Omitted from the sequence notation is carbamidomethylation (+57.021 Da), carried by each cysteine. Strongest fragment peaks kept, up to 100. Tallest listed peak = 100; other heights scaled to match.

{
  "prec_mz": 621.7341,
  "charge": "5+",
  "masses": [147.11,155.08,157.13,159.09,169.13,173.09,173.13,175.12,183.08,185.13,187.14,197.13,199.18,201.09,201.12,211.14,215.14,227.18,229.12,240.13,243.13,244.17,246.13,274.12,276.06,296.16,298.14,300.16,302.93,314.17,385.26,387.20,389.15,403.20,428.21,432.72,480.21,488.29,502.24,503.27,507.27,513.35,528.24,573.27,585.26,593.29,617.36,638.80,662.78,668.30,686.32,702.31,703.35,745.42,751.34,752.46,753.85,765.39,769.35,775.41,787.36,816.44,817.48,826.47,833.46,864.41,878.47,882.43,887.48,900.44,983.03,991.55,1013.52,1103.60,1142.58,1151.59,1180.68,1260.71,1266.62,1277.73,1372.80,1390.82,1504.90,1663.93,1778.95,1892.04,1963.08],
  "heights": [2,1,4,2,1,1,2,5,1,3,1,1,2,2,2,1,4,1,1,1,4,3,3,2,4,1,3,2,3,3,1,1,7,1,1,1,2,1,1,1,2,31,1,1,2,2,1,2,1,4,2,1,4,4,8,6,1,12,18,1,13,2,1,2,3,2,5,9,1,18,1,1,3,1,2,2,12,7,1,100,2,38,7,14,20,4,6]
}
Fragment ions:
y1 +R: 175.12
y3 +PL: 385.26
y4 +K: 513.35
y10: 1180.68
y11 +P: 1277.73
y12 +L: 1390.82
y13^2 +I: 752.46
y14 +C: 1663.93
y15 +D: 1778.95
y16 +L: 1892.04
y17 +A: 1963.08
b6: 528.24
b7 +G: 585.26
b8 +T: 686.32
b9 +T: 787.36
b10 +L: 900.44
b11 +L: 1013.52
b11^2: 507.27
b12 +E: 1142.58
y12-H2O: 1372.80
b8-H2O: 668.30
b9-H2O: 769.35
b10-H2O: 882.43
int(AL-CO): 157.13
int(EA-CO): 173.09
int(EA-H2O): 183.08
int(AL): 185.13
int(TL-CO): 187.14
int(TL-H2O): 197.13
int(LL-CO): 199.18
int(EA): 201.09
int(LD-CO): 201.12
int(LP): 211.14
int(TL): 215.14
int(LL): 227.18
int(LD): 229.12
int(LE): 243.13
int(CI-CO): 246.13
int(CI): 274.12
int(DC): 276.06
int(PPT): 296.16
int(ALD): 300.16
int(LEA): 314.17
int(CIL): 387.20
int(LDC): 389.15
Rank 1: KD[Dehydrated]GSASGTTLLEALDCILPPTRPTDKPLR
Estimated confidence: low
Also possible: KDGSAS[Dehydrated]GTTLLEALDCILPPTRPTDKPLR (very low); KDGS[Dehydrated]ASGTTLLEALDCILPPTRPTDKPLR (very low); KDGSASGT[Dehydrated]TLLEALDCILPPTRPTDKPLR (very low)
The peaks do not settle the modification site.

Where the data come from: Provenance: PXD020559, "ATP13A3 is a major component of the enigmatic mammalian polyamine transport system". Derived from Cricetulus griseus. Experimental condition: strain: CHO cells; material: cells; extract: membrane fraction. For digestion, trypsin was used. Spectrometer: Q Exactive HF. Peaks come from MaxQuant's processed lists, in which most multiply charged fragments are given as 1+.